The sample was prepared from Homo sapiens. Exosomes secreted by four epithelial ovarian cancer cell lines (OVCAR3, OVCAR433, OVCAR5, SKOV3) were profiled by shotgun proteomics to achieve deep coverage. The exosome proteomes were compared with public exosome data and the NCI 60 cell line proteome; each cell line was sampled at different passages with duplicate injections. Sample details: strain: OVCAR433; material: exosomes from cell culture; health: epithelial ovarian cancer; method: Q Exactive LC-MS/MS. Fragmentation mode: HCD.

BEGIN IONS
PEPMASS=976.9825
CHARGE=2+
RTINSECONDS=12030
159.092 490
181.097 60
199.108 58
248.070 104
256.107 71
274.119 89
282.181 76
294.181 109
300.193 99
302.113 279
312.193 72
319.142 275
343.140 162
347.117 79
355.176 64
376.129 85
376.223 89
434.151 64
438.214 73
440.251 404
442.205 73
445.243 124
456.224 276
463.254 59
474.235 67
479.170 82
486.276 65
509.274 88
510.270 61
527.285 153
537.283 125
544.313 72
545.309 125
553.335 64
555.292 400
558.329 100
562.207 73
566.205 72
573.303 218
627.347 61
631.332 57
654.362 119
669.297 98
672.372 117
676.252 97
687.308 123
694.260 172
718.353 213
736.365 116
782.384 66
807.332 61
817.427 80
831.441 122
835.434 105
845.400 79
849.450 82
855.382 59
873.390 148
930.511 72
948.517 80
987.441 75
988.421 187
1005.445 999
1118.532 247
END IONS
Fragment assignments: 1005.45 is y(8), 159.09 is W immonium, 440.25 is int(PTIQ), 555.29 is b(5)-H2O, 302.11 is y(2)-NH3, 319.14 is y(2), 1118.53 is y(9), 573.30 is b(5), 988.42 is y(8)-NH3, 694.26 is y(5), 527.29 is int(PTIQS), 545.31 is a(5), 687.31 is int(PTIQSC[+57.0215]), 654.36 is b(6)-H2O, 672.37 is b(6), 294.18 is int(LPT-H2O), 835.43 is b(7), 248.07 is int(SC[+57.0215]), 300.19 is int(SLV), 676.25 is y(5)-H2O, 274.12 is int(SW), 376.22 is int(LVY), 376.13 is int(QSC[+57.0215]), 479.17 is y(3), 817.43 is b(7)-H2O, 948.52 is b(8), 347.12 is int(C[+57.0215]W), 282.18 is int(SLV-H2O), 987.44 is y(8)-H2O, 442.21 is b(4)-H2O, 562.21 is int(QSC[+57.0215]W), 930.51 is b(8)-H2O, 566.21 is y(4), 312.19 is int(LPT), 256.11 is int(SW-H2O), 474.24 is int(SWSL), 434.15 is int(SC[+57.0215]W), 355.18 is b(3)-H2O, 181.10 is int(PT-H2O), 463.25 is int(SLVY), 199.11 is int(PT)
Rank 1: VSWSLVYLPTIQSC[+57.0215]WN
Confidence in the match: 0.99
Other contenders: none
Modifications: carbamidomethylation on C14; Molecular formula: C91H133N21O25S; Protein match: Galectin-3-binding protein (LGALS3BP, Q08380)